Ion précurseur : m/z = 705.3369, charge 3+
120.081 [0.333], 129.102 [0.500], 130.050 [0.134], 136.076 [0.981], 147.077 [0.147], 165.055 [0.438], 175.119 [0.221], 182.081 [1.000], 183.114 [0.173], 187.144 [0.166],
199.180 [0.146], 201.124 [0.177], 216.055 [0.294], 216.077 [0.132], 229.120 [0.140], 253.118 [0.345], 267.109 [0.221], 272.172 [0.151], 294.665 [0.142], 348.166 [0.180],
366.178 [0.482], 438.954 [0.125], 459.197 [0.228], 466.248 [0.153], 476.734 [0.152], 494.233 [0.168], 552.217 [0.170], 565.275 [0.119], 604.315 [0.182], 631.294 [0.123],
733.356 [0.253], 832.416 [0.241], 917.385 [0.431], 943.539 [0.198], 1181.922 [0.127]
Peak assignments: [(182.081, "y1 +Y"), (253.118, "y2 +A"), (229.120, "b2 +ID"), (366.178, "b3 +H"), (494.233, "b5 +AG"), (631.294, "b6 +H"), (917.385, "b9 +GND"), (459.197, "b9^2"), (733.356, "y14-H2O^2"), (348.166, "b3-H2O"), (201.124, "a2"), (267.109, "internal HE"), (136.076, "Y immonium")]
Match: IDHAGHGNDPAAQVHEVIAY
Confidence: strong
Monoisotopic mass: 2112.9977 Da | Share of listed intensity explained: 52% | Bond coverage: 7 of 19 | Residues the ladder does not order: I1-D2, A4-G5, G7-D9, P10-I18

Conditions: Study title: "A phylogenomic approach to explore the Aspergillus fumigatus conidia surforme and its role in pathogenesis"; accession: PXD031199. The sample: material: conidial surface peptides (trypsin shaving); medium: potato dextrose agar. Digestion was done with trypsin. The mass spectrometer used for acquisition was Q Exactive HF.